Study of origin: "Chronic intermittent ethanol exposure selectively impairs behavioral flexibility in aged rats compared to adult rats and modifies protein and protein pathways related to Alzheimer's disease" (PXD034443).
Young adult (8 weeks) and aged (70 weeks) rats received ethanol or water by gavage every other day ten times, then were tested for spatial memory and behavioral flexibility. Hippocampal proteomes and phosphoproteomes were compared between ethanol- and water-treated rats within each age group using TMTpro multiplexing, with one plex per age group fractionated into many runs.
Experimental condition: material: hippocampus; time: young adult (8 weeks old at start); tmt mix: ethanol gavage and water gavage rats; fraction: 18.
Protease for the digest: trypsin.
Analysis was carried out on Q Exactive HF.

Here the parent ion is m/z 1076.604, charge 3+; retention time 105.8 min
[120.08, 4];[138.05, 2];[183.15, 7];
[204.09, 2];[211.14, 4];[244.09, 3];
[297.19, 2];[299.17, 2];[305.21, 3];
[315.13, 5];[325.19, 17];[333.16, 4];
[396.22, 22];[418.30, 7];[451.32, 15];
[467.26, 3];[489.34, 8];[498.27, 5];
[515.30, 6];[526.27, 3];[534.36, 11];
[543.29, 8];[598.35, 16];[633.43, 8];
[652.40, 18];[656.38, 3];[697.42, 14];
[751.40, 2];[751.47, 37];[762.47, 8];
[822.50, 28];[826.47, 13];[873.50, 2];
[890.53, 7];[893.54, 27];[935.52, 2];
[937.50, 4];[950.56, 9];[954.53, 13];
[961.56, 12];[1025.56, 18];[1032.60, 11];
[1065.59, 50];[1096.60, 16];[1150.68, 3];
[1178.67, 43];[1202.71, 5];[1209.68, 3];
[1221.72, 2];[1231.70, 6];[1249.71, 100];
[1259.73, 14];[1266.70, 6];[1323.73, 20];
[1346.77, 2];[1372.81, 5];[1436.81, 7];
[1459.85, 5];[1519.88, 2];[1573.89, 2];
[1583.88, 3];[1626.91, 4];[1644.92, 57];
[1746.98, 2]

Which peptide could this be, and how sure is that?
[+304.2071]-LAYVAAGDLAPINAFIGGLAAQEVM[+15.9949]K[+304.2071] [very high]

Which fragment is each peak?
m/z 120.08: F immonium
m/z 183.15: internal PI-CO
m/z 211.14: internal PI
m/z 244.09: internal AGD
m/z 299.17: internal INA
m/z 305.21: cleaved tag
m/z 315.13: internal AAGD
m/z 325.19: internal PIN
m/z 333.16: internal NAF
m/z 396.22: internal APIN
m/z 418.30: b1
m/z 451.32: y1
m/z 489.34: b2
m/z 534.36: y2-CH4SO
m/z 543.29: internal PINAF
m/z 598.35: y2
m/z 633.43: y3-CH4SO
m/z 652.40: b3
m/z 656.38: internal PINAFI
m/z 697.42: y3
m/z 751.47: b4
m/z 762.47: y4-CH4SO
m/z 822.50: b5
m/z 826.47: y4
m/z 890.53: y5-CH4SO
m/z 893.54: b6
m/z 937.50: y5-NH3
m/z 950.56: b7
m/z 954.53: y5
m/z 961.56: y6-CH4SO
m/z 1025.56: y6
m/z 1032.60: y7-CH4SO
m/z 1065.59: b8
m/z 1096.60: y7
m/z 1150.68: a9
m/z 1178.67: b9
m/z 1202.71: y9-CH4SO
m/z 1209.68: y8
m/z 1221.72: a10
m/z 1231.70: b10-H2O
m/z 1249.71: b10
m/z 1259.73: y10-CH4SO
m/z 1266.70: y9
m/z 1323.73: y10
m/z 1346.77: b11
m/z 1372.81: y11-CH4SO
m/z 1436.81: y11
m/z 1459.85: b12
m/z 1519.88: y12-CH4SO
m/z 1573.89: b13
m/z 1583.88: y12
m/z 1626.91: b14-H2O
m/z 1644.92: b14

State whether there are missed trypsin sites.
No, none.

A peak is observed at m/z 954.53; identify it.
It is y5 at m/z 954.53: the last 5 residues (QEVMK), charge 1+.